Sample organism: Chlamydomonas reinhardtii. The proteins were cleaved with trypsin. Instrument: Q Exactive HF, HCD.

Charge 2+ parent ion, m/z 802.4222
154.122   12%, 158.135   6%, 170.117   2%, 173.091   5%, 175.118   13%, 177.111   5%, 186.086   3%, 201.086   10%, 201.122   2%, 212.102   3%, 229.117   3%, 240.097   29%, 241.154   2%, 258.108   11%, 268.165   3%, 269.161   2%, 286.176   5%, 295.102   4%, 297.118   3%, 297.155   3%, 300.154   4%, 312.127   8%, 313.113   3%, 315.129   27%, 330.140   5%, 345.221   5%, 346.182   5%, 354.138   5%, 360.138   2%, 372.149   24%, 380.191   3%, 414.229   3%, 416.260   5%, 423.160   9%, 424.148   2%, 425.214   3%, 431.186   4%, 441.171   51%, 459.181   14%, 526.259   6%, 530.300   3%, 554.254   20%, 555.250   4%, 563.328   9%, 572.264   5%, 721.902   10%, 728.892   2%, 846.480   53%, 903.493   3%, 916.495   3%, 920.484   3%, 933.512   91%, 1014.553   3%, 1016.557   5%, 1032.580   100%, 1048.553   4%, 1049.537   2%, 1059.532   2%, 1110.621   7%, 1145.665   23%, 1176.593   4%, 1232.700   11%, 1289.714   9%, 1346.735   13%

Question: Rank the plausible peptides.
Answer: (+42.01)-SQGGSIVSPSVFAGLR
Match confidence: 99%

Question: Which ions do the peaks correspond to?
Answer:
  175.118 y1
  345.221 y3
  416.260 y4
  563.328 y5
  846.480 y8
  933.512 y9
  1032.580 y10
  1145.665 y11
  1232.700 y12
  1289.714 y13
  1346.735 y14
  258.108 b2
  315.129 b3
  372.149 b4
  459.181 b5
  572.264 b6
  728.892 y15-H2O++
  240.097 b2-H2O
  297.118 b3-H2O
  354.138 b4-H2O
  441.171 b5-H2O
  554.254 b6-H2O
  431.186 a5
  186.086 int QG
  201.122 int SI
  330.140 int QGGS